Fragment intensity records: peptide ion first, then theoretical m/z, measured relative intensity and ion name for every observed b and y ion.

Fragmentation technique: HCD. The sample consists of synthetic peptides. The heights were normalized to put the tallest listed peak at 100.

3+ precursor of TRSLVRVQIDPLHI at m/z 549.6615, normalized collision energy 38
132.102	3	y1
258.156	1	b2
269.161	20	y2
357.224	2	b6++
470.788	3	b8++
479.298	3	y4
527.330	3	b9++
557.341	1	b5
584.844	100	b10++
633.370	15	b11++
689.912	32	b12++
758.441	2	b13++

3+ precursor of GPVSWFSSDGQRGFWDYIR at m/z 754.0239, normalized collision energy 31
155.081	58	b2
175.119	10	y1
254.150	17	b3
341.182	10	b4
451.266	25	y3
527.261	3	b5
566.293	1	y4
649.325	43	y10++
706.839	4	y11++
750.355	9	y12++
752.373	3	y5
793.871	38	y13++
867.405	78	y14++
956.462	4	y7
960.445	45	y15++
1003.961	100	y16++
1053.495	22	y17++

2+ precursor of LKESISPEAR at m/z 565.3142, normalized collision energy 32
175.119	6	y1
242.186	19	b2
246.156	15	y2
371.229	13	b3
458.261	4	b4
472.251	14	y4
508.772	29	y9++
559.283	29	y5
571.345	3	b5
658.377	1	b6
672.367	12	y6
759.400	46	y7
884.472	2	b8
888.442	100	y8
1016.537	3	y9

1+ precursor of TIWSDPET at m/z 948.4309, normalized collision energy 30
215.139	20	b2
249.108	5	y2
346.161	100	y3
401.218	11	b3
461.188	14	y4
488.250	5	b4
603.277	5	b5
734.299	6	y6

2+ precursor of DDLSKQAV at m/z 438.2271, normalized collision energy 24
118.086	40	y1
189.123	20	y2
231.061	68	b2
317.182	9	y3
323.200	22	y6++
344.145	11	b3
379.688	19	b7++
445.277	14	y4
532.309	100	y5
559.272	8	b5
645.393	56	y6
687.331	24	b6
758.368	47	b7

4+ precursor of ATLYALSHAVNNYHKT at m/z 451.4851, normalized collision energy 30
120.066	13	y1
173.092	42	b2
248.160	31	y2
274.645	2	y4++
331.666	1	y5++
361.849	3	y9+++
385.219	25	y3
388.688	3	y6++
390.860	4	y10+++
428.555	6	y11+++
429.229	5	b8++
438.222	2	y7++
452.234	22	y12+++
473.741	6	y8++
506.588	16	y13+++
542.270	30	y9++
548.283	6	y4
585.786	45	y10++
642.328	45	y11++
662.326	5	y5
677.847	100	y12++
759.378	57	y13++
776.369	16	y6
857.452	2	b8
875.437	14	y7
928.489	2	b9
946.474	23	y8
1083.533	6	y9
1170.565	6	y10